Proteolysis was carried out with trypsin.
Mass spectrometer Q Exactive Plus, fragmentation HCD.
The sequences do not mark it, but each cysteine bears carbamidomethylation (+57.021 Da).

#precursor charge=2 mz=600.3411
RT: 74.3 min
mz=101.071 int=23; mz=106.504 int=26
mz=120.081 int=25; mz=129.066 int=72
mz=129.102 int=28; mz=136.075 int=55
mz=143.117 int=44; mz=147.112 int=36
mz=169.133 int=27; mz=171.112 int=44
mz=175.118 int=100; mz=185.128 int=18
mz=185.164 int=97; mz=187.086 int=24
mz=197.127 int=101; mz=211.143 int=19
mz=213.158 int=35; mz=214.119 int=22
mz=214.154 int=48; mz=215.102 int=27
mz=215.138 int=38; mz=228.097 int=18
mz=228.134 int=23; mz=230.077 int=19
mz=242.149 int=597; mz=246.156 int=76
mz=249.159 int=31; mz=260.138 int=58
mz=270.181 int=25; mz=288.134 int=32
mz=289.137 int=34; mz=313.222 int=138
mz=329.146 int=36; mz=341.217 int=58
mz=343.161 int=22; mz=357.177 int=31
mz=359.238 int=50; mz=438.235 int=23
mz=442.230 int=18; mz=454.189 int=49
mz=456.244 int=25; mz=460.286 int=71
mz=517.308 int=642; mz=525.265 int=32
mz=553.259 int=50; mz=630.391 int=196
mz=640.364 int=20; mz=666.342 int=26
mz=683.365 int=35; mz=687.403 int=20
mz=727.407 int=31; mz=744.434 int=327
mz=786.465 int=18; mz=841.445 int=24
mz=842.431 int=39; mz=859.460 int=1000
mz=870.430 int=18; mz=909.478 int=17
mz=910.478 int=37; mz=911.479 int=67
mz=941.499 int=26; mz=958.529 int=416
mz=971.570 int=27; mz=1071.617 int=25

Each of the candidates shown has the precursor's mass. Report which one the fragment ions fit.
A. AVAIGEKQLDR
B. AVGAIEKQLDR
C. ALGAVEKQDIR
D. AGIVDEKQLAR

It's D: AGIVDEKQLAR.

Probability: 0.99
Interpreted peaks: 859.460 (y(7)), 242.149 (b(3)), 958.529 (y(8)), 744.434 (y(6)), 313.222 (a(4)), 175.118 (y(1)), 185.164 (internal IV-CO), 246.156 (y(2)), 129.066 (b(2)), 341.217 (b(4)), 359.238 (y(3)), 214.154 (a(3)), 171.112 (internal GI), 143.117 (internal GI-CO), 842.431 (y(7)-NH3), 213.158 (internal IV), 727.407 (y(6)-NH3), 215.102 (internal VD), 941.499 (y(8)-NH3), 456.244 (b(5)), 1071.617 (y(9)), 270.181 (internal GIV), 841.445 (b(8)), 438.235 (b(5)-H2O), 101.071 (a(2)), 185.128 (internal LA)